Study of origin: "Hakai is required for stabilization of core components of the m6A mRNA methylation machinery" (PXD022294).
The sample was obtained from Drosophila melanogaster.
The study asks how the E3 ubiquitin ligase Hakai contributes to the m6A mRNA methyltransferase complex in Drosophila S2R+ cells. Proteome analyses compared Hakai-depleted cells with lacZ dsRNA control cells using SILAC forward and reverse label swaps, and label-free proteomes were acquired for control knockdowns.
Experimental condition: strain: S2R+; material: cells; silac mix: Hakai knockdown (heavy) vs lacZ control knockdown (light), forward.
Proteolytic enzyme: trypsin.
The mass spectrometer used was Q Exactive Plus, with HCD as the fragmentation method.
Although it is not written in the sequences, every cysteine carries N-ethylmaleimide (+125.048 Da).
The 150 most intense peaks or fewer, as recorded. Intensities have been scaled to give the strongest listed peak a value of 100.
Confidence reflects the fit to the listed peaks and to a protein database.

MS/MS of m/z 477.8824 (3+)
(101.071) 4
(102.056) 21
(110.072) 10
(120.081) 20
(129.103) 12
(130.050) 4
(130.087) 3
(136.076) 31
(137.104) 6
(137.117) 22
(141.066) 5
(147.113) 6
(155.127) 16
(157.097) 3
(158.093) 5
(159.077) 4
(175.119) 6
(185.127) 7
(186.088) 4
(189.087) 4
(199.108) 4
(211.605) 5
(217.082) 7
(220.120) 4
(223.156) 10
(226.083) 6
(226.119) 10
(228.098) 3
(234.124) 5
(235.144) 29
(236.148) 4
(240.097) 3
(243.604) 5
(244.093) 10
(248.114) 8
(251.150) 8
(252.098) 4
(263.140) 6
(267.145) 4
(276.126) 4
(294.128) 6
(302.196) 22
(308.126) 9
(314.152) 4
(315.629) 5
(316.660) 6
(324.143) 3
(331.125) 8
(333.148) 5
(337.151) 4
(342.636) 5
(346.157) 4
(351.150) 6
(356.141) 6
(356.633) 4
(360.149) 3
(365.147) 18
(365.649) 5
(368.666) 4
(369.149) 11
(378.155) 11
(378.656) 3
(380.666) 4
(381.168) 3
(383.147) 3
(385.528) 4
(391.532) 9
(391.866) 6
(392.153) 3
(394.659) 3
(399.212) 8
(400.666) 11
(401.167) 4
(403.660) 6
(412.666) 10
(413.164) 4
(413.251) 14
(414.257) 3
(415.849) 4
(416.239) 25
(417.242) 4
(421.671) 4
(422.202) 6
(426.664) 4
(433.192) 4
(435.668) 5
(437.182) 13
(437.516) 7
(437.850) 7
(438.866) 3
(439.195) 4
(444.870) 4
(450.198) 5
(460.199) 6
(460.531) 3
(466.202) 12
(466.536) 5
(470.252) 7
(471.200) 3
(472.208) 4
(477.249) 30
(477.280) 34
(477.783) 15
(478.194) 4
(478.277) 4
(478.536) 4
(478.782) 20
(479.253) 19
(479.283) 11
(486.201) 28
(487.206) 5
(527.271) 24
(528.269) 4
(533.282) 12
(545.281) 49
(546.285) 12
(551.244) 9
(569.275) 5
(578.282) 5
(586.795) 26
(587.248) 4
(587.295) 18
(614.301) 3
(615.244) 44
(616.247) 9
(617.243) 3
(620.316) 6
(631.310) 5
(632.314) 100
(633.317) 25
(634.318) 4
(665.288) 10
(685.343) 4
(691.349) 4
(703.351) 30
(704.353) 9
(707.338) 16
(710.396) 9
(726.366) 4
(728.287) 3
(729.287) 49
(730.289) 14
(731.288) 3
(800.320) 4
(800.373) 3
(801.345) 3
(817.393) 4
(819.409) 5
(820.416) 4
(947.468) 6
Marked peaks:
- y1, 155.127
- y2, 302.196
- y3, 416.239
- y4, 545.281
- y5, 632.314
- y5++, 316.660
- y6, 703.351
- y7, 817.393
- b2, 314.152
- b3++, 186.088
- b4, 486.201
- b4++, 243.604
- b5, 615.244
- b5++, 308.126
- b6, 729.287
- b6++, 365.147
- b7, 800.320
- b7++, 400.666
- y1-H2O, 137.117
- y3-NH3, 399.212
- y4-H2O, 527.271
- y5-H2O, 614.301
- y6-H2O, 685.343
- y7-NH3, 800.373
- b4-CH4SO, 422.202
- b5-CH4SO, 551.244
- b6-CH4SO, 665.288
- b6-H2O++, 356.141
- b6-NH3++, 356.633
- b7-NH3++, 392.153
- b8-NH3++, 435.668
- a5, 587.248
- parent-NH3+++, 472.208
- internal-AS-H2O, 141.066
- internal-AS, 159.077
- internal-SE-CO, 189.087
- internal-SE, 217.082
- internal-EN-H2O, 226.083
- internal-EN, 244.093
- internal-SEN, 331.125
- internal-SENF, 478.194
- imm(E), 102.056
- imm(F), 120.081
- b6++ iso1, 365.649
- b7++ iso1, 401.167
- y3 iso1, 417.242
- b4 iso1, 487.206
- y4-H2O iso1, 528.269
- y4 iso1, 546.285
- b5 iso1, 616.247
- y5 iso1, 633.317
- y5 iso2, 634.318
- y6 iso1, 704.353
- b6 iso1, 730.289
- b6 iso2, 731.288
Interpretation: M[Oxidation]R[Label:13C(6)15N(4)]GDENASENFK[Label:13C(6)15N(2)]
Match probability: 0.99
Molecular formula: C44[13C]12H88N12[15N]6O23S; Monoisotopic mass: 1430.6215 Da; Explained intensity: 51%; Cleavages seen: 10 of 11; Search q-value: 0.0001; Protein: G2/mitotic-specific cyclin-B (CycB, P20439); Protein positions: 8-19; Organism: Drosophila melanogaster; Residues the ladder does not order: M1-R2